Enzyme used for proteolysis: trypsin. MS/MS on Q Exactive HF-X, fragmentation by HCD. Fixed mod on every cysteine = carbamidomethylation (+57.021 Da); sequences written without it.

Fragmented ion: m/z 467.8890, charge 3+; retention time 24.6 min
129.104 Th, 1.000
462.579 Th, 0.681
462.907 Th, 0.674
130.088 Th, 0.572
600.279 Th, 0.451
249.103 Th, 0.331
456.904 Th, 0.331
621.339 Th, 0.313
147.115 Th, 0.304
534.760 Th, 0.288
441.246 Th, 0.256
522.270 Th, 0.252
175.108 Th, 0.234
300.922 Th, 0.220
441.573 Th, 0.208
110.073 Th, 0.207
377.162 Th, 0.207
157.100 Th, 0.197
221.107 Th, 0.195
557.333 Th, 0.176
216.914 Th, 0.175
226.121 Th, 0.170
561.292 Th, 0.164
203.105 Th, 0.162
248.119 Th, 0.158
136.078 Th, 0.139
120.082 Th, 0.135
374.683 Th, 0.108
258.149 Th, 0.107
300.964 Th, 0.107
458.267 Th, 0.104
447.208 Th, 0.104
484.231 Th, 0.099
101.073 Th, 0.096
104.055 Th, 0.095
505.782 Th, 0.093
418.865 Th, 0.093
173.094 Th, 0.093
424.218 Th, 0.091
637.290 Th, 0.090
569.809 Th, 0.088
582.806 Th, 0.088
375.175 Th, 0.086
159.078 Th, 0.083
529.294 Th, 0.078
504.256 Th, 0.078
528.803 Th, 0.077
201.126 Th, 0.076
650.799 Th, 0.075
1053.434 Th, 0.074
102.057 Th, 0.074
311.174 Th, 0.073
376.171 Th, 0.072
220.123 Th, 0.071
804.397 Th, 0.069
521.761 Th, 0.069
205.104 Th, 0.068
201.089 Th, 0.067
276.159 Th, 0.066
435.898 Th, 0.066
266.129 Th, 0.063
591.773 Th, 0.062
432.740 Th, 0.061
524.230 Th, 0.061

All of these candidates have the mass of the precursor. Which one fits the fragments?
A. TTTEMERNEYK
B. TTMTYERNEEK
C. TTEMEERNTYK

The peptide is TTMTYERNEEK (B). Matched ions (b and y): 4 for A, 8 for B and 4 for C.

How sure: almost certain
Ions assigned:
102.057: imm(E)
104.055: imm(M)
129.104: y1-18
130.088: y1-17
136.078: imm(Y)
147.115: y1
175.108: a2
203.105: b2
258.149: y2-18
276.159: y2
484.231: y7^2+
534.760: y8^2+
591.773: y9-17^2+
600.279: y9^2+
650.799: y10^2+
804.397: y6